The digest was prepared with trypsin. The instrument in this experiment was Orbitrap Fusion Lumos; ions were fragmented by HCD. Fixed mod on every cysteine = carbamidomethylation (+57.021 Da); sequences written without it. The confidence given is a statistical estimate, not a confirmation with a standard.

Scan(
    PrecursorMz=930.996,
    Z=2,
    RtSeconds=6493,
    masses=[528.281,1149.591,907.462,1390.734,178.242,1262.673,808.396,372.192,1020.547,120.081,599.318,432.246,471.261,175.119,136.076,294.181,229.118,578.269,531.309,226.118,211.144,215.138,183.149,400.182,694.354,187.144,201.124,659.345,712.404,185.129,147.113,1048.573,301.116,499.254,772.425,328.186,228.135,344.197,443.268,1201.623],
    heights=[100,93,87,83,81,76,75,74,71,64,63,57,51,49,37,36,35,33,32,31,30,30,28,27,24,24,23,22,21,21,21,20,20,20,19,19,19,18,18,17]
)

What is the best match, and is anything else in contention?
[-17.0265]-QFIVGALELVNYQVER
Certainty: very strong, 99%
Could also be: n/a

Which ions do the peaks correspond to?
* 175.119 = y1
* 694.354 = y5
* 808.396 = y6
* 907.462 = y7
* 1020.547 = y8
* 1149.591 = y9
* 1262.673 = y10
* 1390.734 = y12
* 372.192 = b3
* 471.261 = b4
* 528.281 = b5
* 599.318 = b6
* 712.404 = b7
* 344.197 = a3
* 443.268 = a4
* 185.129 = internal AL
* 201.124 = internal VE-CO
* 228.135 = internal QV
* 229.118 = internal VE
* 120.081 = imm(F)
* 136.076 = imm(Y)

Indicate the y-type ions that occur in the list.
y1, y5, y6, y7, y8, y9, y10 and y12.

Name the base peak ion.
At m/z 528.281: b5, corresponding to the first 5 residues (QFIVG), charge 1+.